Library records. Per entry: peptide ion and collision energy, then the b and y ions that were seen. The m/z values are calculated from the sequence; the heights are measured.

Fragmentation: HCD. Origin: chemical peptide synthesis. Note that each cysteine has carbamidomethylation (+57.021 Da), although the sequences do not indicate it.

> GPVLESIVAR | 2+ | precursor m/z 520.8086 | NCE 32
155.081 <100.0> b2
175.119 <31.4> y1
246.156 <6.8> y2
254.150 <48.0> b3
273.174 <0.8> y5(2+)
345.224 <9.2> y3
367.234 <9.2> b4
443.771 <3.0> y8(2+)
458.309 <14.8> y4
496.277 <0.8> b5
545.341 <49.1> y5
674.383 <98.0> y6
787.467 <75.4> y7
886.536 <21.9> y8

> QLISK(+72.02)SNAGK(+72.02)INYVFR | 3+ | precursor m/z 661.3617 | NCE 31
175.119 <47.3> y1
242.150 <100.0> b2
355.234 <7.4> b3
421.256 <10.6> y3
457.751 <11.2> b8(2+)
584.319 <8.3> y4
642.862 <5.7> b11(2+)
698.362 <40.3> y5
729.414 <4.7> b6
770.910 <5.1> y12(2+)
811.446 <33.0> y6
814.426 <21.7> y13(2+)
904.483 <11.3> b15(2+)
927.510 <19.5> y15(2+)
971.516 <5.5> b9
1011.562 <10.0> y7
1068.584 <5.0> y8
1139.621 <8.5> y9
1284.716 <5.0> b11

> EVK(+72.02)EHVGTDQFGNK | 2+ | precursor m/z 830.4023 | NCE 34
147.113 <23.2> y1
229.118 <6.2> b2
261.156 <21.1> y2
318.177 <36.9> y3
429.234 <23.5> b3
465.246 <29.7> y4
551.767 <21.9> y10(2+)
558.277 <15.6> b4
593.304 <21.7> y5
695.336 <43.4> b5
708.331 <9.6> y6
716.347 <27.2> y12(2+)
765.881 <5.0> y13(2+)
794.404 <27.0> b6
809.379 <6.6> y7
851.426 <9.6> b7
866.400 <100.0> y8
965.469 <45.7> y9
1067.500 <24.5> b9
1102.528 <51.4> y10
1195.559 <15.2> b10
1231.570 <27.0> y11
1342.627 <6.9> b11
1431.686 <9.4> y12
1513.692 <4.3> b13

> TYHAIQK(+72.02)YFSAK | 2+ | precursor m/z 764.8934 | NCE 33
147.113 <68.5> y1
218.150 <27.1> y2
305.182 <41.0> y3
402.177 <100.0> b3
452.250 <27.9> y4
473.214 <53.6> b4
586.298 <22.0> b5
615.314 <25.2> y5
632.838 <68.1> y10(2+)
714.357 <18.8> b6
714.370 <18.8> y11(2+)
815.430 <23.4> y6
914.473 <18.7> b7
943.488 <29.9> y7
1056.572 <52.1> y8
1127.609 <75.3> y9
1264.668 <15.1> y10

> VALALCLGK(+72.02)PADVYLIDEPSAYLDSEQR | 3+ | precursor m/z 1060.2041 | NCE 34
171.113 <7.7> b2
175.119 <35.5> y1
284.197 <10.2> b3
303.178 <14.4> y2
355.234 <16.5> b4
468.318 <7.9> b5
519.252 <44.9> y4
628.349 <4.6> b6
634.279 <14.3> y5
747.363 <18.2> y6
910.427 <21.5> y7
981.464 <8.7> y8
1068.496 <14.3> y9
1165.548 <100.0> y10
1294.591 <15.6> y11
1409.618 <31.9> y12
1522.702 <15.6> y13
1635.786 <5.4> y14

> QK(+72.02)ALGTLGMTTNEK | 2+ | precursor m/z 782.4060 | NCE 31
147.113 <29.3> y1
276.155 <22.7> y2
329.182 <63.6> b2
390.198 <22.8> y3
400.219 <50.7> b3
421.243 <3.2> b8(2+)
491.246 <30.6> y4
513.303 <12.2> b4
592.294 <32.7> y5
644.832 <24.7> b12(2+)
709.353 <4.0> b13(2+)
723.334 <15.2> y6
780.356 <63.2> y7
893.440 <36.7> y8
972.518 <0.6> b9
994.487 <14.6> y9
1051.509 <100.0> y10
1164.593 <33.4> y11
1174.614 <3.5> b11
1235.630 <68.1> y12
1288.657 <7.2> b12
1417.699 <2.4> b13

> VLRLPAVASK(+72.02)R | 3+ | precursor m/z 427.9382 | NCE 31
175.119 <39.6> y1
213.160 <6.0> b2
231.637 <3.6> y3(2+)
241.676 <1.1> b4(2+)
267.156 <3.5> y4(2+)
290.202 <6.1> b5(2+)
316.690 <1.6> y5(2+)
325.721 <3.7> b6(2+)
369.261 <14.7> b3
375.235 <11.7> y2
400.735 <4.4> y7(2+)
410.774 <0.8> b8(2+)
462.267 <35.7> y3
482.345 <12.1> b4
533.304 <100.0> y4
535.327 <23.4> y9(2+)
579.398 <0.4> b5
591.870 <22.5> y10(2+)
632.373 <22.0> y5
650.435 <59.6> b6
703.410 <3.0> y6
749.503 <11.4> b7
820.540 <2.0> b8

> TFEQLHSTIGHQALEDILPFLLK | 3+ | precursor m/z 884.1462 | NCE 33
147.113 <32.3> y1
187.144 <3.4> y3(2+)
249.123 <33.0> b2
260.197 <34.5> y2
373.281 <19.0> y3
378.166 <16.8> b3
506.225 <19.8> b4
520.349 <5.2> y4
557.780 <5.5> b10(2+)
617.402 <100.0> y5
619.309 <12.2> b5
626.309 <19.1> b11(2+)
690.339 <50.6> b12(2+)
725.857 <39.6> b13(2+)
730.486 <18.4> y6
756.367 <13.5> b6
782.399 <12.9> b14(2+)
843.400 <7.6> b7
843.570 <16.3> y7
846.921 <9.1> b15(2+)
904.434 <78.5> b16(2+)
944.447 <9.0> b8
948.035 <4.9> y17(2+)
958.597 <22.4> y8
960.976 <40.8> b17(2+)
1016.565 <15.6> y18(2+)
1017.518 <25.7> b18(2+)
1057.531 <14.5> b9
1073.107 <5.1> y19(2+)
1087.640 <31.6> y9
1114.553 <28.1> b10
1139.579 <4.0> b20(2+)
1200.724 <27.2> y10
1251.612 <19.8> b11
1271.761 <30.0> y11
1399.820 <6.9> y12
1593.900 <5.1> y14

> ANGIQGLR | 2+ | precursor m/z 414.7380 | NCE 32
175.119 <23.6> y1
186.087 <24.0> b2
237.145 <2.9> y4(2+)
243.109 <32.4> b3
288.203 <3.0> y2
293.687 <1.5> y5(2+)
345.224 <41.3> y3
356.193 <2.0> b4
473.283 <100.0> y4
586.367 <12.4> y5
643.389 <60.3> y6
757.432 <3.9> y7

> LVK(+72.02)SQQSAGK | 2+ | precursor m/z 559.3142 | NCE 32
147.113 <5.5> y1
204.134 <12.3> y2
213.160 <28.1> b2
275.171 <9.1> y3
362.203 <20.1> y4
413.276 <16.5> b3
422.232 <1.1> b7(2+)
453.238 <26.2> y8(2+)
490.262 <11.6> y5
500.308 <0.9> b4
502.772 <14.6> y9(2+)
618.321 <12.5> y6
628.366 <1.0> b5
705.353 <80.9> y7
756.425 <0.8> b6
843.457 <0.2> b7
905.469 <100.0> y8
1004.537 <9.3> y9